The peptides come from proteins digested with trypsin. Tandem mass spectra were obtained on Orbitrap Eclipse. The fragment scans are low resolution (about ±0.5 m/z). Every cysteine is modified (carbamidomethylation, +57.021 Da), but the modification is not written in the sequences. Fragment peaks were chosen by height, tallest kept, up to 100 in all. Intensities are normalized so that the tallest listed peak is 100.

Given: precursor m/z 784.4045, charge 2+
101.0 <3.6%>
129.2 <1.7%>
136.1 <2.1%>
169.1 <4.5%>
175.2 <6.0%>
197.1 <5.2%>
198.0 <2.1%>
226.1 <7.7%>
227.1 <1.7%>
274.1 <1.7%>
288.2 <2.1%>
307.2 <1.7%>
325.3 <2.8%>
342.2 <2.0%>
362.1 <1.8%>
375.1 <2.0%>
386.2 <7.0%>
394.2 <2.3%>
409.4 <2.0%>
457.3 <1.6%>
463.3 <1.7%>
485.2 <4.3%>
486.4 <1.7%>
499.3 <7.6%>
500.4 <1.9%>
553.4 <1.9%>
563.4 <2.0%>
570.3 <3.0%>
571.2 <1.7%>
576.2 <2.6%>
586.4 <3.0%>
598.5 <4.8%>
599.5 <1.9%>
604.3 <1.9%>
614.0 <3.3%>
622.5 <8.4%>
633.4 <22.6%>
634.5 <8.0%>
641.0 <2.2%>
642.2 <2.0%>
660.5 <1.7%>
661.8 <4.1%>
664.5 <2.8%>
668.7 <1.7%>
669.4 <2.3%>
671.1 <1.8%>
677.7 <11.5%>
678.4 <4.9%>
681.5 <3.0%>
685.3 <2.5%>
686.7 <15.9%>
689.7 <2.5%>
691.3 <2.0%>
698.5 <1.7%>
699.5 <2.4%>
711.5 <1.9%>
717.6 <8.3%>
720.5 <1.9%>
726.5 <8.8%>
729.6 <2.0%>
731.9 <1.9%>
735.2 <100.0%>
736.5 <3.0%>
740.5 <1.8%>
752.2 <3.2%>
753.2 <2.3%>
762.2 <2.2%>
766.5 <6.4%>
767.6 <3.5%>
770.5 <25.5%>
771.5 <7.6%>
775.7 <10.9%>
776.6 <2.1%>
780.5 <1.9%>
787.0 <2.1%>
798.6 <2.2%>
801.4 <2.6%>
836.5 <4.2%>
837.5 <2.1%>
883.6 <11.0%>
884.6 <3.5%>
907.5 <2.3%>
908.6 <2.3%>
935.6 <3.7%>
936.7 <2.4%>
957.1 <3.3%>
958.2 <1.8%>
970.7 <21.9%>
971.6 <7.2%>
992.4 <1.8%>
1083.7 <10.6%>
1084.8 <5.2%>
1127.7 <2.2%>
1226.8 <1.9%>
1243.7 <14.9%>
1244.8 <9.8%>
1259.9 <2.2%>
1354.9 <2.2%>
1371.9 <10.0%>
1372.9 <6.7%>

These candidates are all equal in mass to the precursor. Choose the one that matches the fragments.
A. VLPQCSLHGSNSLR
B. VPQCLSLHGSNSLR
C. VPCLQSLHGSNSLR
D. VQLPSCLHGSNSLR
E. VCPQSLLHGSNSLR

B: VPQCLSLHGSNSLR.

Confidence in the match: 99%
Ions assigned:
ion	m/z
y13²⁺	735.2
y7	770.5
y6	633.4
y9	970.7
y12²⁺	686.7
y11	1243.7
y12-H2O²⁺	677.7
y8	883.6
p-H2O²⁺	775.7
y10	1083.7
y12	1371.9
y11 isotope	1244.8
y11²⁺	622.5
y6 isotope	634.5
y7 isotope	771.5
y9 isotope	971.6
y12 isotope	1372.9
y1	175.2
b2	197.1
y10 isotope	1084.8
b5	598.5
b4	485.2
b8	935.6
y8 isotope	884.6
a5	570.3
b3	325.3
b6	685.3
b8 isotope	936.7
b7	798.6
y2	288.2
b5 isotope	599.5
b4 isotope	486.4